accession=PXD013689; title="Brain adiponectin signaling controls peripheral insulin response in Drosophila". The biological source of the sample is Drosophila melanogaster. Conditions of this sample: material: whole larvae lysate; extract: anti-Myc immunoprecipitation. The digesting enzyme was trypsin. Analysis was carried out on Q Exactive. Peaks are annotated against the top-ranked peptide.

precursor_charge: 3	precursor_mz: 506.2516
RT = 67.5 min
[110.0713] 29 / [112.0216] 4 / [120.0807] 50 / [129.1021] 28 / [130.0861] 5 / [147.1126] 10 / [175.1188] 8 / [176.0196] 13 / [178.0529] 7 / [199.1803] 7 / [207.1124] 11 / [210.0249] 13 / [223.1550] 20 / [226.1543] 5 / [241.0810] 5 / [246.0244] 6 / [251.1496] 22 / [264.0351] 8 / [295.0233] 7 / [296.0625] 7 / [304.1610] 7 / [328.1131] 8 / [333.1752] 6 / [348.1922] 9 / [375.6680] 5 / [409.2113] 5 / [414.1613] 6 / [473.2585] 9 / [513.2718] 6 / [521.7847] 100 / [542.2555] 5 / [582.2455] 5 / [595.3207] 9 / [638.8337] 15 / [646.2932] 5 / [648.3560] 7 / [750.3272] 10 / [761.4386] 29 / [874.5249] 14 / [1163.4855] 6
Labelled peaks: y8^2 521.7847, immonium F 120.0807, y10^2 638.8337, y9^2 595.3207, y7^2 473.2585, y1 175.1188, b3 328.1131, y2 304.1610, y8-NH3^2 513.2718, b2 241.0810, y6^2 409.2113, internal PK 226.1543
Top candidate: (pyro)-QESFPKVEREER
Probability: 99%
Also possible: none close
Mods: cyclisation to pyroglutamate on the N-terminus | Explained intensity: 43% | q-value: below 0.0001 | From protein: IP13321p (Dmel\CG15784, Q9W4C1) | Residues: 512-523